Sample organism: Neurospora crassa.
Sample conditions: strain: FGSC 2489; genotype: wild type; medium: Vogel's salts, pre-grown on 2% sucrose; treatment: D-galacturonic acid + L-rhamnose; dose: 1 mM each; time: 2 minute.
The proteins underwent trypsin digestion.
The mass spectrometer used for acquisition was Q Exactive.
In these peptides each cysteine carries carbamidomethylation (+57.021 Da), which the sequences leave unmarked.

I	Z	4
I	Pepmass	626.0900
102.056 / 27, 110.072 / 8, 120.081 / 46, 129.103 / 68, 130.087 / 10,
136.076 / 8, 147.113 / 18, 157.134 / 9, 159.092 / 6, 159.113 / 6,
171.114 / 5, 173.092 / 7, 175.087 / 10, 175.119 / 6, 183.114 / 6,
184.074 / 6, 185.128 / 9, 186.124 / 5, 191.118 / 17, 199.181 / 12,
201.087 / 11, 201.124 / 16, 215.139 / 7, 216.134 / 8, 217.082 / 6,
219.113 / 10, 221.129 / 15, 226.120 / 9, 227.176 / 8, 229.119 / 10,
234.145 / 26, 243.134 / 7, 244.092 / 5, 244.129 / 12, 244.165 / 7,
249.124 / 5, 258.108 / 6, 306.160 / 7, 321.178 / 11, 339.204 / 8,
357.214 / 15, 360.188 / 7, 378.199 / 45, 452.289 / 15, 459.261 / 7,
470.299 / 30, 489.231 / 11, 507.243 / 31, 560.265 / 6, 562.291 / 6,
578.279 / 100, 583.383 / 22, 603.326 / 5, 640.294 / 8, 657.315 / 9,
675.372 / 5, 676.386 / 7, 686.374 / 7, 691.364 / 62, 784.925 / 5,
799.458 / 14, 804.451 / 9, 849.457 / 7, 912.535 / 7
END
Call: LDKLISELEGKDLNELIAEGSSK
Probability correct: 0.99
PTMs: none
Molecular formula: C108H185N27O40
Theoretical neutral mass: 2500.3272 Da
Error: +1.5 ppm
Protein match: 60S acidic ribosomal protein P2 (NCU00979, Q7SGE3)
Position in protein: 39-61
Protein's organism: Neurospora crassa
Peak labels:
m/z 578.279: y6
m/z 129.103: y1-18
m/z 691.364: y7
m/z 378.199: y4
m/z 507.243: y5
m/z 470.299: b4
m/z 102.056: imm E
m/z 234.145: y2
m/z 583.383: b5
m/z 147.113: y1
m/z 201.124: a2
m/z 357.214: b3
m/z 452.289: b4-18
m/z 799.458: b7
m/z 199.181: internal LI-28
m/z 244.129: internal DK
m/z 321.178: y3
m/z 201.087: internal AE
m/z 489.231: y5-18
m/z 229.119: b2
m/z 130.087: y1-17
m/z 804.451: y8
m/z 185.128: internal IA
m/z 157.134: internal IA-28
m/z 339.204: b3-18
m/z 216.134: y2-18
m/z 227.176: internal LI
m/z 243.134: internal EL
m/z 173.092: internal AE-28
m/z 360.188: y4-18
m/z 912.535: b8
m/z 215.139: internal EL-28
m/z 849.457: b15^2
m/z 258.108: internal AEG
m/z 217.082: internal SE
m/z 560.265: y6-18
m/z 186.124: internal GK
m/z 244.092: internal NE
m/z 784.925: b14^2